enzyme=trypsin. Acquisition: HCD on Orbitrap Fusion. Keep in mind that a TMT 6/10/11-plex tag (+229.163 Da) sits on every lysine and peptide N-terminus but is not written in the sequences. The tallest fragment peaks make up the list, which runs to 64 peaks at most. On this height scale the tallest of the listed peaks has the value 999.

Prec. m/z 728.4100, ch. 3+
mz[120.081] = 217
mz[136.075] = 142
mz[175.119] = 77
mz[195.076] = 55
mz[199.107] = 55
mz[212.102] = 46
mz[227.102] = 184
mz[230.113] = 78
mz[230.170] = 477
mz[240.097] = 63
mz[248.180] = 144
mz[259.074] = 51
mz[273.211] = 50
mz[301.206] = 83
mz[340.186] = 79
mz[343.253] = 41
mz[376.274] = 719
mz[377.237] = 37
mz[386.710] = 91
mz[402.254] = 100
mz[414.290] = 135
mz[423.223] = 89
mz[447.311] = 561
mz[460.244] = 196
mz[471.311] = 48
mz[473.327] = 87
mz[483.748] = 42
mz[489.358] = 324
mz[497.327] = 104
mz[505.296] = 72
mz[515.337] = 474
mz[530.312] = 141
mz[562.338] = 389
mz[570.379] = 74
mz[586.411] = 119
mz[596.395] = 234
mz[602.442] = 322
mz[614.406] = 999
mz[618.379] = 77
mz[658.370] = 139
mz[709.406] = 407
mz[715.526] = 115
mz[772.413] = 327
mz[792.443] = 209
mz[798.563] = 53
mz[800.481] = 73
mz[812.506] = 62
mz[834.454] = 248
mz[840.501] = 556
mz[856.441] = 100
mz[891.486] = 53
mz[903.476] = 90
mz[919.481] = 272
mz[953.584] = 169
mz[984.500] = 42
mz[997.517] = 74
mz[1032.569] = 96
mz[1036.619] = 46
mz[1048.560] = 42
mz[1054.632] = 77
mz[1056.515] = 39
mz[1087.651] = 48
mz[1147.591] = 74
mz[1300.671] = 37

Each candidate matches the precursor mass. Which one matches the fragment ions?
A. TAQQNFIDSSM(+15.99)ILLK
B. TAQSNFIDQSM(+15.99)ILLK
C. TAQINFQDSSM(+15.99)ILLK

Option A. The b and y ions that match come to 13 for A, 7 for B and 10 for C.

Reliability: very high, 99%
Peaks accounted for: 120.081 (Imm-F), 230.170 (whole tag), 376.274 (y1), 402.254 (b2), 489.358 (y2), 530.312 (b3), 602.442 (y3), 658.370 (b4), 715.526 (y4), 772.413 (b5), 798.563 (y5-CH4SO), 891.486 (y13++), 919.481 (b6), 1032.569 (b7), 1036.619 (y7), 1087.651 (y8-CH4SO), 1147.591 (b8)